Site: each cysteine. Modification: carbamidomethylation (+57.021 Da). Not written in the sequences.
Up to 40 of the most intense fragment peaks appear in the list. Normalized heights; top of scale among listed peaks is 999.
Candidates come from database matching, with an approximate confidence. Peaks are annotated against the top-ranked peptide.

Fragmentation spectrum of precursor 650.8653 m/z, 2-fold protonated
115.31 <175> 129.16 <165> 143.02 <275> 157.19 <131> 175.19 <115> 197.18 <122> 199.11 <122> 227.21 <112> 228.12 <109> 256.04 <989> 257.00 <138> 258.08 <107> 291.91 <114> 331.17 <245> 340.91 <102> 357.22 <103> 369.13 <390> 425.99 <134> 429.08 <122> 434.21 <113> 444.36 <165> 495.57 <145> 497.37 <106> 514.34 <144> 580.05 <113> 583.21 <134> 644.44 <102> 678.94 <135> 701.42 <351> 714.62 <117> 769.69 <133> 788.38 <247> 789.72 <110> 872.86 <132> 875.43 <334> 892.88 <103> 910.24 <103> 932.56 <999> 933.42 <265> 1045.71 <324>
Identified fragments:
* 143.02 = b1
* 175.19 = y1
* 256.04 = b2
* 331.17 = y3
* 369.13 = b3
* 444.36 = y4
* 580.05 = y12++
* 644.44 = y6
* 701.42 = y7
* 788.38 = y8
* 875.43 = y9
* 932.56 = y10
* 933.42 = y10 isotope
* 1045.71 = y11
Rank 1: [+43.0058]-VIIGSSGAELGVR (probable, 90%)
PTMs: carbamylation on the N-terminus | Molecular formula: C55H97N17O19 | Precursor error: +1.1 ppm | Cleavages seen: 10 of 12 | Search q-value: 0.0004 | Neutral mass: 1299.716 Da | Order taken from the database: A8-E9, G11-V12

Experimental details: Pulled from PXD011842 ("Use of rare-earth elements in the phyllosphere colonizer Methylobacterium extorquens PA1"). The sample under study is from Methylorubrum extorquens PA1. Recorded for this sample: strain: PA1; material: bacterial cells. The protease here was trypsin. How were the spectra acquired? On Orbitrap Fusion, using HCD. The fragment scans are low resolution (about ±0.5 m/z).